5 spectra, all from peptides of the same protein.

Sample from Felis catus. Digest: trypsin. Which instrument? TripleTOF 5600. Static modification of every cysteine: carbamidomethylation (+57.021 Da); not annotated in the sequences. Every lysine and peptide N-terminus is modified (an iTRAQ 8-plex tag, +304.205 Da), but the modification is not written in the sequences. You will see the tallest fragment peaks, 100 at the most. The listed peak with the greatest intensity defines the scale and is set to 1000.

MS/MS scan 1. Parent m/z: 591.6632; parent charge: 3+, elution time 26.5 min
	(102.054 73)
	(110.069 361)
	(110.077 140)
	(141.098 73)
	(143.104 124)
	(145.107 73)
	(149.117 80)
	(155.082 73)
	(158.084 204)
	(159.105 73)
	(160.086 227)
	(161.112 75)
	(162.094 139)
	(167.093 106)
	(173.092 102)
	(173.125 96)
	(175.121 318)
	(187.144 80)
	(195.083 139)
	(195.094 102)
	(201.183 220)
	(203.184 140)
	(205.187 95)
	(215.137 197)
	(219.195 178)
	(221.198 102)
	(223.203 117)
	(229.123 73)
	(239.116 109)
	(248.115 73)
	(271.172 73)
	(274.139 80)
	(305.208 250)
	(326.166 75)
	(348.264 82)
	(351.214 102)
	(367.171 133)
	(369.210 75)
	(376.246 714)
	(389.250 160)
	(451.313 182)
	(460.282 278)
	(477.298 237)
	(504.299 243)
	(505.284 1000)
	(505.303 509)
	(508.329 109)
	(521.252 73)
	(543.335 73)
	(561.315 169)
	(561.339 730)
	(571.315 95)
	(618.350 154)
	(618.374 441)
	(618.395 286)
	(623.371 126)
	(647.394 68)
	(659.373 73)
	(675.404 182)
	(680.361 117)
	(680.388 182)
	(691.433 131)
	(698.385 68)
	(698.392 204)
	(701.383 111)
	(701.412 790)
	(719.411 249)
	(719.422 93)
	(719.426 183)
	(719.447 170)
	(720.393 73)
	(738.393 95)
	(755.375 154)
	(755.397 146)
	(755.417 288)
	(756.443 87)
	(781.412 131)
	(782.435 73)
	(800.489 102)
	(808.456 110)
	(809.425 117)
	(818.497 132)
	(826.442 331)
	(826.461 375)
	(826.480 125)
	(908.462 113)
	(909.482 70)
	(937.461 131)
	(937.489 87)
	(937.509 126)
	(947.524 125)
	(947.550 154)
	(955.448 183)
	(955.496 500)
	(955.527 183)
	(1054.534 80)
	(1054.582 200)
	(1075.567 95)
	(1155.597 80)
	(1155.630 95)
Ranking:
  AELTVEAGHTATLR 99%
Fragment annotation: y1 at 175.121, y3 at 389.250, y4 at 460.282, y5 at 561.339, y6 at 698.392, y7 at 755.417, y8 at 826.461, y9 at 955.496, y10 at 1054.582, y11 at 1155.597, b1 at 376.246, b2 at 505.284, b3 at 618.374, b4 at 719.422, b5 at 818.497, b6 at 947.524, y2-NH3 at 271.172, y5-H2O at 543.335, y6-H2O at 680.388, y7-NH3 at 738.393, y7-H2O++ at 369.210, y8-H2O at 808.456, y8-NH3 at 809.425, y9-H2O at 937.489, b4-H2O at 701.412, b5-H2O at 800.489, a2 at 477.298, internal-TA-H2O at 155.082, internal-TA at 173.092, internal-LT-CO at 187.144, internal-LT at 215.137, internal-TAT at 274.139, internal-AGHT at 367.171, immonium E at 102.054, immonium H at 110.069

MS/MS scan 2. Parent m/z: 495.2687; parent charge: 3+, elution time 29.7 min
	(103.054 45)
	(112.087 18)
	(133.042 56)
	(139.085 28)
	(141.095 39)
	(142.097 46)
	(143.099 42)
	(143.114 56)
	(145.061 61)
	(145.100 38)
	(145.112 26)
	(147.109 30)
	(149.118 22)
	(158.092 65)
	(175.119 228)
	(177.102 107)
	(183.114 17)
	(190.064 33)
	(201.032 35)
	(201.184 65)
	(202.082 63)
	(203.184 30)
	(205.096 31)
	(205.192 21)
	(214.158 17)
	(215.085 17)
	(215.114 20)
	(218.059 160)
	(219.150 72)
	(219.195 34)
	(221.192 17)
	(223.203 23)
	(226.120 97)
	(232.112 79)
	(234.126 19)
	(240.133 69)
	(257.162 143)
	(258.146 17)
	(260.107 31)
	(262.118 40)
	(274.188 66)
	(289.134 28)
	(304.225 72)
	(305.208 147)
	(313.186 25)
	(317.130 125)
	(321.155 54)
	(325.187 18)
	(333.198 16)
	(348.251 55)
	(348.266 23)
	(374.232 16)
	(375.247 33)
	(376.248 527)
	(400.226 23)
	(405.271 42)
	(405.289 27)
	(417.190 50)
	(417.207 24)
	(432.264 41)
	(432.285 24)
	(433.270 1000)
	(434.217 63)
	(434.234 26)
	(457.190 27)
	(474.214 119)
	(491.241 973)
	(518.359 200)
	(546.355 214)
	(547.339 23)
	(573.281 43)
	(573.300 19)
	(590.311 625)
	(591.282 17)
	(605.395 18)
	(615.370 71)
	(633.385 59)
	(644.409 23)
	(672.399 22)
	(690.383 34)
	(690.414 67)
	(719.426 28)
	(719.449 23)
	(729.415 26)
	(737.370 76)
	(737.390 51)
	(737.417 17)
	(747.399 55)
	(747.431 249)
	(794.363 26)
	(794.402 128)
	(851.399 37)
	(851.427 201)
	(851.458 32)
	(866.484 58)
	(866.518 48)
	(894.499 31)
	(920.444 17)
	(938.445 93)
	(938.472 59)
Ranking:
  AGLSGGFVGCVR 99%
Fragment annotation: y1 at 175.119, y2 at 274.188, y3 at 434.217, y4 at 491.241, y5 at 590.311, y6 at 737.370, y7 at 794.402, y8 at 851.427, y9 at 938.445, b1 at 376.248, b2 at 433.270, b3 at 546.355, b4 at 633.385, b5 at 690.414, b6 at 747.431, b7 at 894.499, y1-NH3 at 158.092, y2-NH3 at 257.162, y3-NH3 at 417.190, y4-NH3 at 474.214, y5-NH3 at 573.281, y9-H2O at 920.444, b4-H2O at 615.370, b5-H2O at 672.399, b6-H2O at 729.415, a1 at 348.251, a2 at 405.271, a3 at 518.359, a4 at 605.395, internal-SG at 145.061, internal-GF-CO at 177.102, internal-GC-CO at 190.064, internal-SGG at 202.082, internal-GF at 205.096, internal-GC at 218.059, internal-CV-CO at 232.112, internal-GLS-H2O at 240.133, internal-GLS at 258.146, internal-CV at 260.107, internal-GGF at 262.118, internal-VGC at 317.130, immonium R-NH3 at 112.087, immonium C(cam) at 133.042

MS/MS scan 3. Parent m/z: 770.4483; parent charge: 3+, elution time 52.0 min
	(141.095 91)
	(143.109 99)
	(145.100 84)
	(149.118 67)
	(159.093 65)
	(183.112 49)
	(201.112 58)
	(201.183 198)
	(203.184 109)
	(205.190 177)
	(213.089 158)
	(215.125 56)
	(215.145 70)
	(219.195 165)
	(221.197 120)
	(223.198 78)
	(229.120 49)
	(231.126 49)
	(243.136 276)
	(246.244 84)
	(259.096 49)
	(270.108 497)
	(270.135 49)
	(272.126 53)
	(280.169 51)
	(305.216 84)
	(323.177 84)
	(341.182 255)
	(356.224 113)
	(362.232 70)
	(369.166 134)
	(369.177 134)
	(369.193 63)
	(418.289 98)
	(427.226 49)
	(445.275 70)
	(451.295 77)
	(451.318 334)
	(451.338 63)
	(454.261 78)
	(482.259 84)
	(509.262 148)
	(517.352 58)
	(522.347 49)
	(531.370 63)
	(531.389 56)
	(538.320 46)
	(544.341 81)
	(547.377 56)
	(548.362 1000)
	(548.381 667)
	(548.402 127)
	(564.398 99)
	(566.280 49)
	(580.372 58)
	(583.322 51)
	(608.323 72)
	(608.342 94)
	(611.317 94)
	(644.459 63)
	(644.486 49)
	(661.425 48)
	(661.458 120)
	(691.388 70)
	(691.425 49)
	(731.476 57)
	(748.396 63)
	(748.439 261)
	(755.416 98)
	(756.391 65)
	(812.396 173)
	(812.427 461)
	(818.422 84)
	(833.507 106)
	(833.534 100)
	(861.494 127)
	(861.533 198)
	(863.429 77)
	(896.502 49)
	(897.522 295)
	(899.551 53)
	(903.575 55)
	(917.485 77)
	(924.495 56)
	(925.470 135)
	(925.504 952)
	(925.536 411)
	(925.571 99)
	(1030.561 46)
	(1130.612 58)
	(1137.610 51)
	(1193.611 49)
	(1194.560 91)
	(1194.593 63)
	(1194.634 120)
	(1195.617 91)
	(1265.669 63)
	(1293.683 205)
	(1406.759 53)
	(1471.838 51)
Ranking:
  GM[Oxidation]VFGIPDGVLELIPK 99%
Fragment annotation: y1 at 451.318, y2 at 548.362, y3 at 661.458, y5 at 903.575, b1 at 362.232, b2 at 509.262, b3 at 608.342, b4 at 755.416, b5 at 812.427, b6 at 925.504, b8 at 1137.610, b9 at 1194.593, b10 at 1293.683, b11 at 1406.759, b3-CH4SO at 544.341, b9-CH4SO at 1130.612, internal-PDG at 270.108, internal-DGV at 272.126, internal-PDGV at 369.177, internal-PDGVL at 482.259

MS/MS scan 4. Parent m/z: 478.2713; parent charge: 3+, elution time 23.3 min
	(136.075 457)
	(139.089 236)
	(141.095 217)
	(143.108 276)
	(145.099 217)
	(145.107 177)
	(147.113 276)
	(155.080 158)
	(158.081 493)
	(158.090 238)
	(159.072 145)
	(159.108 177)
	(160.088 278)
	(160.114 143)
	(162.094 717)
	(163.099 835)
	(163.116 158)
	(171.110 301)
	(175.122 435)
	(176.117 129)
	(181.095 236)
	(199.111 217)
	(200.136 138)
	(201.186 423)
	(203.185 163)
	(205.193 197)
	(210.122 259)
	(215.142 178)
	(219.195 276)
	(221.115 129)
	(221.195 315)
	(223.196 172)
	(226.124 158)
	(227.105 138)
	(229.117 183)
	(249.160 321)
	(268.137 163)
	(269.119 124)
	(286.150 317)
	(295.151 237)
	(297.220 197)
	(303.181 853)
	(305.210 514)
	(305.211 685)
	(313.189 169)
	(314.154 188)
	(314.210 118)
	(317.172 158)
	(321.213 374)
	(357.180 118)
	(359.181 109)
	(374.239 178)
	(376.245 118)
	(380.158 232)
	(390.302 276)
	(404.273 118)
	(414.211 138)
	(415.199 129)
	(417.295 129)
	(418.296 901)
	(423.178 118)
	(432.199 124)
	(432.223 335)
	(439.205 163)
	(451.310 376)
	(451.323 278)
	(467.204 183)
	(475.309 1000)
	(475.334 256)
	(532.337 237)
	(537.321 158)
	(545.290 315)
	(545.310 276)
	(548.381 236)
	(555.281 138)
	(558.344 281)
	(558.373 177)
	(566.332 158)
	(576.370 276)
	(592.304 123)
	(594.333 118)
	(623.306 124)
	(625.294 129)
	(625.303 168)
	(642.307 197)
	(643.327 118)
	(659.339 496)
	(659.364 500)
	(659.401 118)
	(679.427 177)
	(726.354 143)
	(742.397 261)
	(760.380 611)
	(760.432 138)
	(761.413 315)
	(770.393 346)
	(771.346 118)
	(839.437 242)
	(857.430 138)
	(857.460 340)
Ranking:
  IGTPTNLEQR 99%
Fragment annotation: y1 at 175.122, y2 at 303.181, y3 at 432.223, y4 at 545.310, y5 at 659.339, y6 at 760.380, y7 at 857.460, b1 at 418.296, b2 at 475.309, b3 at 576.370, y1-NH3 at 158.090, y2-NH3 at 286.150, y3-H2O at 414.211, y3-NH3 at 415.199, y6-H2O at 742.397, y7-H2O at 839.437, a1 at 390.302, a3 at 548.381, internal-NLE at 357.180, internal-PTNLE at 555.281

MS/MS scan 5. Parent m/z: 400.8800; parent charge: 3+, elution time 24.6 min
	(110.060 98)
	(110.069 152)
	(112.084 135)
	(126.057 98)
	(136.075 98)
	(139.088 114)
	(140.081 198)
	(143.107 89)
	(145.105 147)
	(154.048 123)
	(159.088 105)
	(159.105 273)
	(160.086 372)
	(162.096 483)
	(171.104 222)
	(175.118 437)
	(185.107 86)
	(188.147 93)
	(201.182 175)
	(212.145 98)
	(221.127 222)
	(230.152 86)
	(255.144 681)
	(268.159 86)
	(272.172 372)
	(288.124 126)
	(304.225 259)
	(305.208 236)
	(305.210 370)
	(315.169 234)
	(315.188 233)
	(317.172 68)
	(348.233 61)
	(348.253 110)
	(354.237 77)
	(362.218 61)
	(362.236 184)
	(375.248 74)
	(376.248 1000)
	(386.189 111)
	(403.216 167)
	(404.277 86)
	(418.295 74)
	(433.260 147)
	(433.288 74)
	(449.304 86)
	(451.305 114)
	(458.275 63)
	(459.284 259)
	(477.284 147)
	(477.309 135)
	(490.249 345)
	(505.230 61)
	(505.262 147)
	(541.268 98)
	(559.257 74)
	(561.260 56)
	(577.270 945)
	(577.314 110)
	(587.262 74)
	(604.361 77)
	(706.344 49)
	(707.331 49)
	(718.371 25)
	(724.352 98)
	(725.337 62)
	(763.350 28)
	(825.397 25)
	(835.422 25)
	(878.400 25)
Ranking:
  ATFSSMPR 99%
Fragment annotation: y1 at 175.118, y2 at 272.172, y3 at 403.216, y4 at 490.249, y5 at 577.270, y6 at 724.352, y7 at 825.397, b1 at 376.248, y2-NH3 at 255.144, y3-NH3 at 386.189, y5-H2O at 559.257, y6-H2O at 706.344, y6-NH3 at 707.331, b2-H2O at 459.284, a1 at 348.253, a2 at 449.304

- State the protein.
  Heparan sulfate proteoglycan 2 (HSPG2, A0ABI8AJX6).